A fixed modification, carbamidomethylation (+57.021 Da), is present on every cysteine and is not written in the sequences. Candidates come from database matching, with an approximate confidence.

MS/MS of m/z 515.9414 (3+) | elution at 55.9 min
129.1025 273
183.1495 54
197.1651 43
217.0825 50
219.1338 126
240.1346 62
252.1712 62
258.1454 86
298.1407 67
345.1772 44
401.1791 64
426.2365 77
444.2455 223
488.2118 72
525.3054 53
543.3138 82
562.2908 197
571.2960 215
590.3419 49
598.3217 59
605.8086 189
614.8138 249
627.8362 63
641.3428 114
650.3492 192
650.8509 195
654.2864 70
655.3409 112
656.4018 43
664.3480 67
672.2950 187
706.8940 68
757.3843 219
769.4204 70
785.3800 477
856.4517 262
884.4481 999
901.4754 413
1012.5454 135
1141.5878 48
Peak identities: 219.1338 = y2+ | 401.1791 = b3+ | 488.2118 = b4+ | 672.2950 = b6+ | 785.3800 = b7+ | 884.4481 = b8+ | 1012.5454 = b9+ | 1141.5878 = b10+ | 571.2960 = b10++ | 614.8138 = b11++ | 664.3480 = b12++ | 706.8940 = y13-H2O++ | 654.2864 = b6-H2O+ | 562.2908 = b10-H2O++ | 605.8086 = b11-H2O++ | 655.3409 = b12-H2O++ | 217.0825 = a2+ | 757.3843 = a7+ | 856.4517 = a8+ | 240.1346 = internal-KE-H2O | 258.1454 = internal-KE | 345.1772 = internal-KES | 444.2455 = internal-VKES
Interpretation: DERSPSIVKESVIS
Confidence: 99%
Calculated mass: 1544.8046 Da
Precursor mass error: -1.4 ppm
Explained intensity: 69%
Cleavages seen: 9 of 13
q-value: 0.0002
Source protein: Kinesin-like protein KIF20B isoform X1 (LOC113499871, A0A7E5W7P1)
Species: Trichoplusia ni
Stretches of unproven order: D1-R3, P5-S6, I13-S14

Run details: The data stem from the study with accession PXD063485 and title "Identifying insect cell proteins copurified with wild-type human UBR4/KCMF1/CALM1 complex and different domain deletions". Sample: Trichoplusia ni. Experimental condition: strain: High Five cells; material: purified recombinant human UBR4/KCMF1/CALM1 complex with copurified insect proteins; extract: HisTrap affinity and size-exclusion purification. Proteins were subjected to digestion with Asp-N. Spectra were acquired by HCD fragmentation; the instrument was Orbitrap Exploris 480.